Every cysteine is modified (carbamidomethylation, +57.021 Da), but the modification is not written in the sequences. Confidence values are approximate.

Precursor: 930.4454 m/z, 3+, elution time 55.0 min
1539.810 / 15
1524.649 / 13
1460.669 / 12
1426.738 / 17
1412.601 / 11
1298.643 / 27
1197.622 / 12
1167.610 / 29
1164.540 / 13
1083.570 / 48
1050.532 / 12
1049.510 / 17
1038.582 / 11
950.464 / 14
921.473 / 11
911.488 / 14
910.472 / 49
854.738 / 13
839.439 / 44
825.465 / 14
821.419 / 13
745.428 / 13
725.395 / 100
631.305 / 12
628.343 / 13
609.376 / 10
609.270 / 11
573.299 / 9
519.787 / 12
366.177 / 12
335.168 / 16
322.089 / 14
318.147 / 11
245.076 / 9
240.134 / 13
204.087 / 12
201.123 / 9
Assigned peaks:
628.343  y5
725.395  y6 +P
839.439  y7 +N
910.472  y8 +A
1038.582  y9 +K
519.787  y9 2+
1167.610  y10 +E
366.177  b3 +LDH
609.270  b6 +GGE
821.419  b8 +VL
950.464  b9 +E
1049.510  b10 +V
1164.540  b11 +D
201.123  a2
245.076  internal-DE
Candidates, best first: {"LDHGGEVLEVDEDDVEKANPPQLDR": 0.99}
Modified residues: none
Formula: C117H185N33O46
Precursor mass error: -0.3 ppm
Cleavages seen: 12 of 24
Observed mass: 2788.314 Da

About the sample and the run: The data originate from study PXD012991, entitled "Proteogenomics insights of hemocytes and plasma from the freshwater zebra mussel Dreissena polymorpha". The sample material stems from Dreissena polymorpha. Enzyme used for proteolysis: trypsin. Spectra from Q Exactive.